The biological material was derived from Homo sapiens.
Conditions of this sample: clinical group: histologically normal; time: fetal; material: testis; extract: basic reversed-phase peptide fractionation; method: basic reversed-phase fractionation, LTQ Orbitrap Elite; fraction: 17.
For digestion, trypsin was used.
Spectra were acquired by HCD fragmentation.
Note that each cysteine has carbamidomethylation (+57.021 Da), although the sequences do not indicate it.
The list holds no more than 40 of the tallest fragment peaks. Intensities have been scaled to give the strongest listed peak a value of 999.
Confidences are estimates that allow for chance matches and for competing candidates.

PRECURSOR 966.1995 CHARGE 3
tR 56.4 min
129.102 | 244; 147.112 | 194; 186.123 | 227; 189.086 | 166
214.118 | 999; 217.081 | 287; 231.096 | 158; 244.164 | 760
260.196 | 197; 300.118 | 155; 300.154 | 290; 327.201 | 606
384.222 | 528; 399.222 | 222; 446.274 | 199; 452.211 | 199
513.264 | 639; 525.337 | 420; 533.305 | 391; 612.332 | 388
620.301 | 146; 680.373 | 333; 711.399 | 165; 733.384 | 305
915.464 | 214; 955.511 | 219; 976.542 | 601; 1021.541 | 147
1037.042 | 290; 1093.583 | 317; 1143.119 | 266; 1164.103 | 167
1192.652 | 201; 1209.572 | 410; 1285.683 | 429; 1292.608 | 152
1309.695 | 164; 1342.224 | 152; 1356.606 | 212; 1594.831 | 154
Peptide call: [+43.0058]-AVLGEVVLYSGARPLSHQPGPEAPALPK, 90%
Formula: C131H210N36O38; Error: +5.5 ppm; Cleavages seen: 12 of 27; Protein match: Valine--tRNA ligase (VARS1, P26640); Organism: Homo sapiens; Measured neutral mass: 2895.577 Da
Fragment assignments:
y1-H2O: 129.102
y1: 147.112
a2: 186.123
b2: 214.118
y2: 244.164
internal LGE: 300.154
b3: 327.201
b4: 384.222
internal VLGE: 399.222
internal PGPEA: 452.211
b5: 513.264
y5: 525.337
b6: 612.332
b7: 711.399
y19²⁺: 955.511
y10: 976.542
y20²⁺: 1037.042
y21²⁺: 1093.583
y22²⁺: 1143.119
y23²⁺: 1192.652
y25²⁺: 1285.683
y26²⁺: 1342.224